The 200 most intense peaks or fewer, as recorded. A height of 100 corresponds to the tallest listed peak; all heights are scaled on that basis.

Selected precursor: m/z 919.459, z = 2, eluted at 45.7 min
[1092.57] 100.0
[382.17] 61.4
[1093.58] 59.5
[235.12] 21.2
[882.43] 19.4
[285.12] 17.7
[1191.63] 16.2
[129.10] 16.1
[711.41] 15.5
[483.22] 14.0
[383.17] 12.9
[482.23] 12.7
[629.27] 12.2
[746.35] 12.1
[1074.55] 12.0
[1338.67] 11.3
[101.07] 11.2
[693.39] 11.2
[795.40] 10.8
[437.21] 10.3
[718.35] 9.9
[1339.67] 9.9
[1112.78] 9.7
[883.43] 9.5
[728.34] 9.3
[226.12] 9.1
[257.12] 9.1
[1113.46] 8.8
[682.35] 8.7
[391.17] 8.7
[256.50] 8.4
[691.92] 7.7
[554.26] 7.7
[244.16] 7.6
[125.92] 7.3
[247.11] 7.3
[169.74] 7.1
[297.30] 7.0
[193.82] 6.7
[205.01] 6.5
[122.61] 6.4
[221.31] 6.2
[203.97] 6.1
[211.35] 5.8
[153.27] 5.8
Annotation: 285.12 -> y2, 382.17 -> y3, 483.22 -> y4, 554.26 -> y5, 795.40 -> y8, 882.43 -> y9, 1092.57 -> y11, 1191.63 -> y12, 1338.67 -> y13, 257.12 -> b3, 746.35 -> b8, 482.23 -> b6-H2O, 629.27 -> b7-H2O, 682.35 -> b8-CH4SO, 728.34 -> b8-H2O, 101.07 -> a2, 718.35 -> a8, 235.12 -> int(PH), 247.11 -> int(VM(ox)), 391.17 -> int(GSVM(ox)), 883.43 -> y9 13C, 1093.58 -> y11 13C, 1339.67 -> y13 13C
Sequences that fit:
1. AGQGSVM(ox)VPISAGLATPHE | 99%
Mods: oxidation on M7; Elemental formula: C78H128N22O27S; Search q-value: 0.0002; Source protein: Putative lipoprotein LpqE (lpqE, P9WK63); Position in protein: 164-182; Species: Mycobacterium tuberculosis; Precursor neutral mass: 1836.903 Da

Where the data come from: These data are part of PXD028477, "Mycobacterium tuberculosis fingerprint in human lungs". The study covers Homo sapiens and Mycobacterium tuberculosis H37Rv. Digestion enzyme: trypsin. The instrument was Q Exactive HF-X.